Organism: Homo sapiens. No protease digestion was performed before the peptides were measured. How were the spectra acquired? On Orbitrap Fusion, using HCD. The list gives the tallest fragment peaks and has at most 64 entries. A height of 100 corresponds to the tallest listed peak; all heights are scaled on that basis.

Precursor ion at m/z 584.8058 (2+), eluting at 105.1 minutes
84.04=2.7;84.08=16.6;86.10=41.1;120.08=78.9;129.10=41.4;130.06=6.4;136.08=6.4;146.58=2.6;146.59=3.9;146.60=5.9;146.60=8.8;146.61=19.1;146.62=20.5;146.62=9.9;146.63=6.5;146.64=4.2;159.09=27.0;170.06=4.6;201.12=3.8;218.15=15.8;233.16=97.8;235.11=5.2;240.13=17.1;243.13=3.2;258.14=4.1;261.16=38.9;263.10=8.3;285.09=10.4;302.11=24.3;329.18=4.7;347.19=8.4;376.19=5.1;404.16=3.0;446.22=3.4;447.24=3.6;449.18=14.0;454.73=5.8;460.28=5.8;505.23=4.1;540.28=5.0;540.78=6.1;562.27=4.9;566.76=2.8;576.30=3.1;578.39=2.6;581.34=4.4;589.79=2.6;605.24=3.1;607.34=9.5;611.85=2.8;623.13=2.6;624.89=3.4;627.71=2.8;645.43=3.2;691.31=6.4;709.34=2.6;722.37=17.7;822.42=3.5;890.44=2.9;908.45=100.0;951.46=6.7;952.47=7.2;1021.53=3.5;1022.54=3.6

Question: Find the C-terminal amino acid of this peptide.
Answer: A = alanine.

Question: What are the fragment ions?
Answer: 218.15 -> y2 +KA | 347.19 -> y3 +E | 460.28 -> y4 +L | 607.34 -> y5 +F | 722.37 -> y6 +D | 908.45 -> y7 +W | 454.73 -> y7^2 | 1021.53 -> y8 +I | 261.16 -> b2 +FI | 447.24 -> b3 +W | 562.27 -> b4 +D | 709.34 -> b5 +F | 822.42 -> b6 +L | 951.46 -> b7 +E | 540.28 -> b8^2 +K | 201.12 -> y2-NH3 | 329.18 -> y3-H2O | 890.44 -> y7-H2O | 446.22 -> y7-NH3^2 | 233.16 -> a2 | 235.11 -> int. DF-CO | 240.13 -> int. EK-H2O | 243.13 -> int. LE | 258.14 -> int. EK | 263.10 -> int. DF | 302.11 -> int. WD | 376.19 -> int. DFL | 449.18 -> int. WDF | 505.23 -> int. DFLE | 84.04 -> E-H2O immonium | 84.08 -> K-NH3 immonium | 86.10 -> L/I immonium | 120.08 -> F immonium | 159.09 -> W immonium | 540.78 -> b8^2 iso1 | 952.47 -> b7 iso1 | 1022.54 -> y8 iso1

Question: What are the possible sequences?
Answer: {"FIWDFLEKA": "99%"}